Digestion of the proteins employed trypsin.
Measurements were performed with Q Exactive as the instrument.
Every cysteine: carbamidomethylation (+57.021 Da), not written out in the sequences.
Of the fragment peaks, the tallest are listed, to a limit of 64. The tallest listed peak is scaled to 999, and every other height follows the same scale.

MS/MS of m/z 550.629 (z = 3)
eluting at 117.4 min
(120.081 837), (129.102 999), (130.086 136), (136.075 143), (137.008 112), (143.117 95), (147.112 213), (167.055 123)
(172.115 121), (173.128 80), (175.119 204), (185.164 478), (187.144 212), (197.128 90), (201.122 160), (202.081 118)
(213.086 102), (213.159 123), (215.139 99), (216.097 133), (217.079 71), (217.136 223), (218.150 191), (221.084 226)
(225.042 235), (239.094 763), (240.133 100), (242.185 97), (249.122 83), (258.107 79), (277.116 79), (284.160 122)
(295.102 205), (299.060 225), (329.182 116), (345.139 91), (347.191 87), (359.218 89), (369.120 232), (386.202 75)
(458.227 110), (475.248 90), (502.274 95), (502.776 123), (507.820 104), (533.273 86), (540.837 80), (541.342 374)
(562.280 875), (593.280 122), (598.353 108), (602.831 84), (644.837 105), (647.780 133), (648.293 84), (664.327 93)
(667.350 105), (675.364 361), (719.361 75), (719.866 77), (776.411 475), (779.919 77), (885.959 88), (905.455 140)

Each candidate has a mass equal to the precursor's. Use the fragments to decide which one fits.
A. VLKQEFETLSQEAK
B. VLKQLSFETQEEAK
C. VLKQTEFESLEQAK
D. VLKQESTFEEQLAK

VLKQEFETLSQEAK, choice A. Series b and y, matched ions: 11 for A, 5 for B, 6 for C and 5 for D.

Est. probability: 99%
Identified fragments:
147.112,y1
218.150,y2
347.191,y3
475.248,y4
562.280,y5
675.364,y6
776.411,y7
905.455,y8
719.361,y12^2
213.159,b2
598.353,b5
129.102,y1-18
130.086,y1-17
201.122,y2-17
329.182,y3-18
458.227,y4-17
185.164,a2
345.139,internal-SQE
386.202,internal-KQE
533.273,internal-KQEF
120.081,immonium F
719.866,y12^2+i